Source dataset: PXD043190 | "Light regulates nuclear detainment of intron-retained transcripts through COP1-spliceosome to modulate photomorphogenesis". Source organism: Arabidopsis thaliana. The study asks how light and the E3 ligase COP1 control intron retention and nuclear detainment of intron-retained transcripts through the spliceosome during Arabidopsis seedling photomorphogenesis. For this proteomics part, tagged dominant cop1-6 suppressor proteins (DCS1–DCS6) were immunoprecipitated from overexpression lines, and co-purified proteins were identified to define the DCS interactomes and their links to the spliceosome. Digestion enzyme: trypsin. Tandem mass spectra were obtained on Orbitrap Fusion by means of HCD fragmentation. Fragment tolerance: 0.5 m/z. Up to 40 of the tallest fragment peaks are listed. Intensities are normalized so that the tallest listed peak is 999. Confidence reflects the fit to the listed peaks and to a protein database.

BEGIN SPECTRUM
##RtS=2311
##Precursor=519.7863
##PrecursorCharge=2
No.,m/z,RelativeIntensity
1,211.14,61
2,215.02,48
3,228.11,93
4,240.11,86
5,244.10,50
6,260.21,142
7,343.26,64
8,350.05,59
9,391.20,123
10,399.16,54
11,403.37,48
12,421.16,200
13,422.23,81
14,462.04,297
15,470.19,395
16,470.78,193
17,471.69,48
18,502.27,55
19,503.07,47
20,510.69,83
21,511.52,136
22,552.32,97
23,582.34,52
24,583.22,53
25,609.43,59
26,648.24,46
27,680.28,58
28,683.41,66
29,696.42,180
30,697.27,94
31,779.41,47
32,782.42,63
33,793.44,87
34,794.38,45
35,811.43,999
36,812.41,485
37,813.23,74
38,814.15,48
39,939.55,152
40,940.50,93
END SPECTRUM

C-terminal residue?
Lysine [K].

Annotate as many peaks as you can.
b2-NH3: 211.14
b2: 228.11
y2: 260.21
b3: 343.26
y3: 391.20
y8++: 470.19
precursor-H2O++: 510.69
y5: 609.43
b6: 648.24
y6: 696.42
y6 isotope: 697.27
b7: 779.41
y7-H2O: 793.44
y7: 811.43
y7 isotope: 812.41
y8: 939.55
y8 isotope: 940.50

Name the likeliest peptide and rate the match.
VKDSFAMLK
Chance of being right: 0.99
Other candidates: none in contention

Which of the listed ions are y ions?
y2, y3, y5, y6, y7 and y8.

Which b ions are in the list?
b2, b3, b6 and b7.

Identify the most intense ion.
The peak at m/z 811.43 is the ion y7, which here means the last 7 residues (DSFAMLK), charge 1+.